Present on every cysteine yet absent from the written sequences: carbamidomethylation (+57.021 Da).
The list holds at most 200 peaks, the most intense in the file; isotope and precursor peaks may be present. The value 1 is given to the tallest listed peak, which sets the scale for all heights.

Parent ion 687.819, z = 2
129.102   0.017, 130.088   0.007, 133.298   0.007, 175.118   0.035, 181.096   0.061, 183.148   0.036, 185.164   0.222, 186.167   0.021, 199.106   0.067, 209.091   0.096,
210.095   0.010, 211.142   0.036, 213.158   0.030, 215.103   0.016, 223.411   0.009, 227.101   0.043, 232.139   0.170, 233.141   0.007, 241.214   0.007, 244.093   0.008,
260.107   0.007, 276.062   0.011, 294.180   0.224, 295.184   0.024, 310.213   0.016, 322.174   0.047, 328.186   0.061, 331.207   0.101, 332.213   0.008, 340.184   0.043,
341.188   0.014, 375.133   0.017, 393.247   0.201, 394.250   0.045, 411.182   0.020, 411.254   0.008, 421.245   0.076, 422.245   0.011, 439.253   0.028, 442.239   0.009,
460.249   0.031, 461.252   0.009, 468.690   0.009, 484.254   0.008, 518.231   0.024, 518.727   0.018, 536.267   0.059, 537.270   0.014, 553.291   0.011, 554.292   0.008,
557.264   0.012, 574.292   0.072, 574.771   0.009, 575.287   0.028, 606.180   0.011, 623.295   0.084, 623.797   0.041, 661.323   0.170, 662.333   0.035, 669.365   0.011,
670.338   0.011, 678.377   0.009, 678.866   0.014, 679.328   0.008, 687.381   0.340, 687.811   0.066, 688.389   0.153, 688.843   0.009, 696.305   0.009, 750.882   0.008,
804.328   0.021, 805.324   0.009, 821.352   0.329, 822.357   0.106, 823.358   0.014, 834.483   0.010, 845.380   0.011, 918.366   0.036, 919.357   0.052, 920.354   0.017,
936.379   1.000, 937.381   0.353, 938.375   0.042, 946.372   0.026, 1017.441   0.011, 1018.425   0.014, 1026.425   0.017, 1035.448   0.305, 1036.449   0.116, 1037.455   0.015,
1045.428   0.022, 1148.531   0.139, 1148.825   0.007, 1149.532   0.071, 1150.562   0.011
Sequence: EPLVDCSNEVGR
Chance of being right: 0.99
PTMs: only the fixed ones | Formula: C55H91N17O22S | Explained intensity: 74% | Bonds covered: 11 of 11 | Source protein: Zygote defective protein 9 (zyg-9, G5EEM5) | Position in protein: 117-128 | Observed mass: 1373.623 Da
Peak annotations:
y1+	175.118
y2+	232.139
y3+	331.207
y4+	460.249
y5+	574.292
y6+	661.323
y7+	821.352
y7++	411.182
y8+	936.379
y8++	468.690
y9+	1035.448
y9++	518.231
y10+	1148.531
y10++	574.771
y11++	623.295
b2+	227.101
b3+	340.184
b4+	439.253
y4-H2O+	442.239
y5-NH3+	557.264
y7-NH3+	804.328
y8-H2O+	918.366
y8-NH3+	919.357
y9-H2O+	1017.441
y9-NH3+	1018.425
b2-H2O+	209.091
b3-H2O+	322.174
b4-H2O+	421.245
b5-H2O+	536.267
b6-H2O+	696.305
a2+	199.106
internal-PL-CO	183.148
internal-LV-CO	185.164
internal-PL	211.142
internal-LV	213.158
internal-VD	215.103
internal-NE	244.093
internal-DC	276.062
internal-PLV	310.213
internal-LVD	328.186
internal-VDC	375.133
internal-LV-CO isotope	186.167
b2-H2O+ isotope	210.095
y2+ isotope	233.141
y3+ isotope	332.213
b3+ isotope	341.188
b4-H2O+ isotope	422.245
y4+ isotope	461.252
b5-H2O+ isotope	537.270
y11++ isotope	623.797
y7-NH3+ isotope	805.324
y7+ isotope	822.357
y7+ 2nd isotope	823.358
y8-NH3+ isotope	920.354
y8+ isotope	937.381
y9+ isotope	1036.449
y9+ 2nd isotope	1037.455
y10+ isotope	1149.532

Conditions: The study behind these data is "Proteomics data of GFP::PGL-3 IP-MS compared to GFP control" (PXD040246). Species sampled: Caenorhabditis elegans. Experimental condition: material: embryos; treatment: heat stress (26 °C); extract: GFP-Trap immunoprecipitation. Enzyme: trypsin. The instrument in this experiment was Orbitrap Exploris 480; ions were fragmented by HCD.